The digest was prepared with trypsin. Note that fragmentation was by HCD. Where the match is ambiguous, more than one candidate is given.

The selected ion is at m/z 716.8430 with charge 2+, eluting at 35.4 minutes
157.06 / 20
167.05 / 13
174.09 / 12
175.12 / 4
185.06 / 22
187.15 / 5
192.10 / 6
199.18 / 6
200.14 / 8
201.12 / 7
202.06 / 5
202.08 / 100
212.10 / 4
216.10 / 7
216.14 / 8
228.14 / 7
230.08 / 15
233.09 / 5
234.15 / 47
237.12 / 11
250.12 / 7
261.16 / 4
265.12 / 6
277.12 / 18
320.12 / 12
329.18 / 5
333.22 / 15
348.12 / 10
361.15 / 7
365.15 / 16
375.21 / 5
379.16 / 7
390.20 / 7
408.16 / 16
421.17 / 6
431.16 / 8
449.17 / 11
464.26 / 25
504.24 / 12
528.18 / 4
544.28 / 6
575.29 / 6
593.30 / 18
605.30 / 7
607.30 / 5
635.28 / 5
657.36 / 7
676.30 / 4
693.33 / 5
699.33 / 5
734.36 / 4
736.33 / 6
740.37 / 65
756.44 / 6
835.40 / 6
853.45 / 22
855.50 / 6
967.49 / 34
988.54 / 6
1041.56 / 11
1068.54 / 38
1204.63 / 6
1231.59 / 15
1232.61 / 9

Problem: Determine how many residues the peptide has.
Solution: A total of 12 residues.

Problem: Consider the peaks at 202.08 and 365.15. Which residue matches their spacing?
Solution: Spacing 163.07 -> tyrosine (Y), residue mass 163.06.

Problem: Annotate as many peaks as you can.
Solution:
* 174.09 = a2
* 185.06 = b2-NH3
* 200.14 = internal NI-CO
* 202.08 = b2
* 216.10 = internal TN
* 216.14 = y2-H2O
* 228.14 = internal NI
* 234.15 = y2
* 237.12 = internal YT-CO
* 265.12 = internal YT
* 277.12 = internal FE
* 329.18 = internal TNI
* 333.22 = y3
* 348.12 = b3-NH3
* 365.15 = b3
* 379.16 = internal NYT
* 390.20 = internal IFE
* 408.16 = internal FEM
* 449.17 = b4-NH3
* 464.26 = y4
* 504.24 = internal NIFE
* 575.29 = y5-H2O
* 593.30 = y5
* 607.30 = y10-H2O++
* 676.30 = b6-NH3
* 693.33 = b6
* 740.37 = y6
* 853.45 = y7
* 967.49 = y8
* 1068.54 = y9

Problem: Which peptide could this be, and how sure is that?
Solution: SNYTNIFEMVSK, probability 0.99

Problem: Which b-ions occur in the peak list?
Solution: b2, b3 and b6.